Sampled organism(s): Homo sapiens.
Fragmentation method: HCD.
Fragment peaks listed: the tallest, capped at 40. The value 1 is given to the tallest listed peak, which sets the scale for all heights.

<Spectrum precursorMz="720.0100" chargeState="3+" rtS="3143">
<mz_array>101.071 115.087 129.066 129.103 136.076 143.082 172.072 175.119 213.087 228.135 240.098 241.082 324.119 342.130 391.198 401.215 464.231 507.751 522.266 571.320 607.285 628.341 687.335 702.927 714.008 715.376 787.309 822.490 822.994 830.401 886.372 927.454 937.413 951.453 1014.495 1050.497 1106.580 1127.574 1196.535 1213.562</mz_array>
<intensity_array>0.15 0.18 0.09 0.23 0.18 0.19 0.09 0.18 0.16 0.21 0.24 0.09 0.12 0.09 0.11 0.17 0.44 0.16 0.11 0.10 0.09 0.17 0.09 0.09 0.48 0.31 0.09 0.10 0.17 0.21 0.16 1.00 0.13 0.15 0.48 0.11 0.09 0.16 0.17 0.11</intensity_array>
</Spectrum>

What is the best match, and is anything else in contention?
QQDSGC(cam)KVQISPDSGGLPER
Conf.: 99%
Also possible: none

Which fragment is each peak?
{"175.119": "y1", "401.215": "y3", "571.320": "y5", "628.341": "y6", "715.376": "y7", "830.401": "y8", "927.454": "y9", "464.231": "y9++", "1014.495": "y10", "507.751": "y10++", "1127.574": "y11", "951.453": "y18++", "240.098": "b2-NH3", "787.309": "b7-NH3", "886.372": "b8-NH3", "1213.562": "b11-H2O", "607.285": "b11-H2O++", "101.071": "a1", "714.008": "prec-H2O+++", "213.087": "int. PD", "228.135": "int. VQ"}

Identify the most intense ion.
m/z 927.454 represents y9, namely the last 9 residues (PDSGGLPER), charge 1+.